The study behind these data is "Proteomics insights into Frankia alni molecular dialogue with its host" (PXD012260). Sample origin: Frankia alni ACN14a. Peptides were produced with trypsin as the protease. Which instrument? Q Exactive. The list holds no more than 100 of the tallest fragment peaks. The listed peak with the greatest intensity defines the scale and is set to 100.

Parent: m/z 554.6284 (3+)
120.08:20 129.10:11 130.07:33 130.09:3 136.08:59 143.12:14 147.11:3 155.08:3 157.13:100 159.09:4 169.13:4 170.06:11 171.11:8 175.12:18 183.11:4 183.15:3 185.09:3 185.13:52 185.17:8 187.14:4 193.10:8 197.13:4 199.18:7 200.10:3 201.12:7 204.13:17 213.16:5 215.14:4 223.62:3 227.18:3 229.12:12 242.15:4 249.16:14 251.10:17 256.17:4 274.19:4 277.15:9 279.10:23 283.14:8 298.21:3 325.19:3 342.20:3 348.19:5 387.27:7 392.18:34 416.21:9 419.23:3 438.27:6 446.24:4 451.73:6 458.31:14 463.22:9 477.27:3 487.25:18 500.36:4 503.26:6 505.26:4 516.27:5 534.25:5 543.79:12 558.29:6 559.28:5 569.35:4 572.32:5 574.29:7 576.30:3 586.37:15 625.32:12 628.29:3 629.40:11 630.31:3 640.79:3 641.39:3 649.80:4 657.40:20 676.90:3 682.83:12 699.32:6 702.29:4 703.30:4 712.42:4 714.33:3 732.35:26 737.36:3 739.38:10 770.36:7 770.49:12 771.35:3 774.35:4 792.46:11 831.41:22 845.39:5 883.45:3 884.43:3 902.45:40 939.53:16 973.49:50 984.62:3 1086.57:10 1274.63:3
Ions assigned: 147.11 [y_1], 204.13 [y_2], 416.21 [y_4], 572.32 [y_5], 732.35 [y_6], 831.41 [y_7], 902.45 [y_8], 451.73 [y_8++], 973.49 [y_9], 487.25 [y_9++], 1086.57 [y_10], 543.79 [y_10++], 625.32 [y_11++], 682.83 [y_12++], 739.38 [y_13++], 185.13 [b_2], 298.21 [b_3], 576.30 [b_5], 129.10 [y_1-H2O], 130.09 [y_1-NH3], 714.33 [y_6-H2O], 558.29 [b_5-H2O], 157.13 [a_2], 199.18 [int(LL-CO)], 201.12 [int(LD-CO)], 227.18 [int(LL)], 229.12 [int(LD)], 242.15 [int(AAV)], 249.16 [int(YL-CO)], 251.10 [int(DY-CO)], 256.17 [int(LAA)], 277.15 [int(YL)], 279.10 [int(DY)], 342.20 [int(LLD)], 348.19 [int(YLA)], 392.18 [int(LDY)], 419.23 [int(YLAA)], 463.22 [int(DYLA)], 505.26 [int(LLDY)], 136.08 [imm Y]
Candidate peptides:
1. ALLDYLAAVC[Carbamidomethyl]RPDGK (0.99)
Modifications: carbamidomethylation on C10
Formula: C73H120N20O22S
Calculated mass: 1660.8607 Da
Error: +1.6 ppm
Cleavages seen: 12 of 14
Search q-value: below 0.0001
From protein: Helicase (FRAAL0248, Q0RU19)
Protein positions: 587-601
Organism: Frankia alni
Observed mass: 1660.863 Da
Residues whose order the peaks leave open: A1-L2, P12-D13
Probably mixed in: AVFYEVLIR (2+), giving 171.11 [b_2], 175.12 [y_1], 500.36 [y_4], 629.40 [y_5], 792.46 [y_6], 939.53 [y_7]